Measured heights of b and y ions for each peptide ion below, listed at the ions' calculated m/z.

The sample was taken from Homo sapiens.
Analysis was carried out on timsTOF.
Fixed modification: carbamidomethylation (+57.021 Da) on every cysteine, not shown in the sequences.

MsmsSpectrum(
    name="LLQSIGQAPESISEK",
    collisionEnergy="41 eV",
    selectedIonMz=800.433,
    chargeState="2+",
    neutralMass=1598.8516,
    mz=np.array([1045.516,789.399,442.266,363.187,860.436,227.175,740.430,355.234,563.304,988.495,476.271,612.372,555.350,811.467,1245.632,1158.600,692.346,1237.679,1373.691,1037.563]),
    h=np.array([999,874,749,643,624,599,500,485,481,441,404,393,360,349,341,301,213,158,143,66]),
    ann=["y10","y7","b4","y3","y8","b2","b7","b3","y5","y9","y4","b6","b5","b8","y12","y11","y6","b12","y13","b10"]
)

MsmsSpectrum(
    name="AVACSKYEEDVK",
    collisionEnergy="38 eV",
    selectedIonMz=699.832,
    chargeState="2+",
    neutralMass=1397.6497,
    mz=np.array([361.208,782.357,780.371,1157.514,1038.456,1228.551,997.484]),
    h=np.array([999,868,856,820,380,333,274]),
    ann=["y3","y6","b7","y9","b9","y10","y8"]
)

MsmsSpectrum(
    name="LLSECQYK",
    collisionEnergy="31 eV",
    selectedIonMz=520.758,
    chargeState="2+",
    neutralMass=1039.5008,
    mz=np.array([814.340,598.265,927.424,438.235,310.176,727.308]),
    h=np.array([999,527,522,300,259,254]),
    ann=["y6","y4","y7","y3","y2","y5"]
)

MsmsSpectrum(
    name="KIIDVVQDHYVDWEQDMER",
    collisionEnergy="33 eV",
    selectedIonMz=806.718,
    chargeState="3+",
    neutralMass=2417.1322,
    mz=np.array([875.860,974.928,1032.442,1088.984,606.325,870.933,1122.518,470.297,550.229,911.520,1108.436,993.409,1207.505]),
    h=np.array([999,682,619,602,547,523,507,500,389,380,341,198,198]),
    ann=["y13^2+","y15^2+","y16^2+","y17^2+","b10^2+","b14^2+","b18^2+","b4","y4","b8","y8","y7","y9"]
)

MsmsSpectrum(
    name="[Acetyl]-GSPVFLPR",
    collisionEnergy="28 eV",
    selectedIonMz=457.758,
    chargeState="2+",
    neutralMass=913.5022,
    mz=np.array([530.261,631.393,284.124,272.172,385.256,815.477]),
    h=np.array([999,692,559,464,378,354]),
    ann=["b5","y5","b3","y2","y3","y7"]
)

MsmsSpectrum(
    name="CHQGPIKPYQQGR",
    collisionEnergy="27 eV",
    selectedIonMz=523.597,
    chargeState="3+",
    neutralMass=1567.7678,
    mz=np.array([374.690,298.097,748.374,360.199,488.258,483.177,543.806,651.321,572.317,426.155,704.876,876.469,1271.686,1086.605,636.346,693.314]),
    h=np.array([999,956,945,902,817,730,719,698,644,601,601,537,505,462,236,97]),
    ann=["y6^2+","b2","y6","y3","y4","b4","y9^2+","y5","y10^2+","b3","y12^2+","y7","y11","y9","y11^2+","b6"]
)

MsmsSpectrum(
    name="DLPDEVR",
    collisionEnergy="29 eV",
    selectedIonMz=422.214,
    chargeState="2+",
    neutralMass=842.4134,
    mz=np.array([518.257,441.198,274.187,570.241,326.171,403.230,669.309]),
    h=np.array([999,630,490,482,463,312,118]),
    ann=["y4","b4","y2","b5","b3","y3","b6"]
)

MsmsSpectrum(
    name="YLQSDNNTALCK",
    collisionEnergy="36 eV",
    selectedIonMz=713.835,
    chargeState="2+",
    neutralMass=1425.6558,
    mz=np.array([607.272,592.312,307.143,1150.516,1022.457,935.425,706.355,491.265,420.228,835.358,820.398]),
    h=np.array([999,502,484,478,364,358,333,302,251,182,82]),
    ann=["b5","y5","y2","y10","y9","y8","y6","y4","y3","b7","y7"]
)

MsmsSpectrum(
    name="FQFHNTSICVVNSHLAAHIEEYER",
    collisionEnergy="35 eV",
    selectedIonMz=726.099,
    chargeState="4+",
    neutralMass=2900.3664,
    mz=np.array([836.388,784.876,523.749,1032.497,568.253,963.968,963.960,834.410,674.305,684.339,560.262,596.267,975.468,975.453,1234.567,1117.527,617.787,725.310,1171.563,838.394,862.384,1135.499,883.945]),
    h=np.array([999,919,806,613,513,506,486,453,446,420,413,413,400,380,306,293,286,286,280,273,233,166,160]),
    ann=["b14^2+","y13^2+","y8^2+","b18^2+","b9^2+","b17^2+","y16^2+","y14^2+","b5","y11^2+","b4","y4","b8","y7","b10","y9","b10^2+","y5","y20^2+","y6","b7","b9","y15^2+"]
)

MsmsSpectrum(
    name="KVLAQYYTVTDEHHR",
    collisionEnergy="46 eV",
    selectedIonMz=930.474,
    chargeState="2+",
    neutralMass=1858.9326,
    mz=np.array([994.470,412.292,578.279,693.306,967.525,703.414,1157.533,1320.597,794.354,893.422,866.477,1066.593,1519.692]),
    h=np.array([999,896,659,618,598,566,525,505,494,463,422,391,237]),
    ann=["y8","b4","y4","y5","b8","b6","y9","y10","y6","y7","b7","b9","y12"]
)